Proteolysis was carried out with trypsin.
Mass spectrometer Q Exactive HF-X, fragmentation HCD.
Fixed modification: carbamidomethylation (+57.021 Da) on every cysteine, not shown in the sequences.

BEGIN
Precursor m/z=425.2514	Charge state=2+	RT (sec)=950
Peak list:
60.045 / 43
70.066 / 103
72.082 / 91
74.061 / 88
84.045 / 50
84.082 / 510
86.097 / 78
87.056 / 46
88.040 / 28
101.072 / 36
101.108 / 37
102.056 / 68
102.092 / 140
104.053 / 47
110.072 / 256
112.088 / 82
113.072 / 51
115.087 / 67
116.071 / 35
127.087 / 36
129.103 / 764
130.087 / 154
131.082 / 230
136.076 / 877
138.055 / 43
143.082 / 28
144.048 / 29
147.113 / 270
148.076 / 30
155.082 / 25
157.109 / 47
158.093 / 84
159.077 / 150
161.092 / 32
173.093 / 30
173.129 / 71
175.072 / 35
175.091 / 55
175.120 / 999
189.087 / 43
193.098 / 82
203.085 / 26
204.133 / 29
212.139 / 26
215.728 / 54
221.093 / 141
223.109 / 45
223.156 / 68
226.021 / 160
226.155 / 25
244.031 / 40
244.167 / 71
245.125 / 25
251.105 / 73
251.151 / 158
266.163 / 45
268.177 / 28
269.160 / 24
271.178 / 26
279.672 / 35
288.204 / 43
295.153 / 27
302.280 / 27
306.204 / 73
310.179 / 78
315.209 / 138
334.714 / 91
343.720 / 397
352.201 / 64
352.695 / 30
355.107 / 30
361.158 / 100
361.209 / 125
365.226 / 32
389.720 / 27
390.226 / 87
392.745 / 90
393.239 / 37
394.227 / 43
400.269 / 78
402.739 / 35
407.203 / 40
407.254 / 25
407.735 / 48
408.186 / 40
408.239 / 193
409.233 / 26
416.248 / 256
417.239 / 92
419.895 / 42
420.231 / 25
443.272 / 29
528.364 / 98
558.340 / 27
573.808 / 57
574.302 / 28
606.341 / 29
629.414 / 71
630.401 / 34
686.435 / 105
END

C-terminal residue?
K, lysine.

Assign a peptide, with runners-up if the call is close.
YGTKRPK - high

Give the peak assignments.
* 136.076 = Imm-Y
* 129.103 = y1-H2O
* 84.082 = Imm-K-NH3
* 343.720 = y6++
* 147.113 = y1
* 416.248 = prec-H2O++
* 130.087 = y1-NH3
* 221.093 = b2
* 315.209 = y5++
* 686.435 = y6
* 70.066 = Imm-P
* 528.364 = y4
* 334.714 = y6-H2O++
* 74.061 = Imm-T
* 112.088 = Imm-R-NH3
* 193.098 = a2
* 400.269 = y3
* 306.204 = y5-H2O++
* 629.414 = y5
* 244.167 = y2
* 352.201 = b6++
* 101.108 = Imm-K
* 443.272 = internal-GTKR
* 606.341 = b5
* 203.085 = b2-H2O
* 226.155 = y2-H2O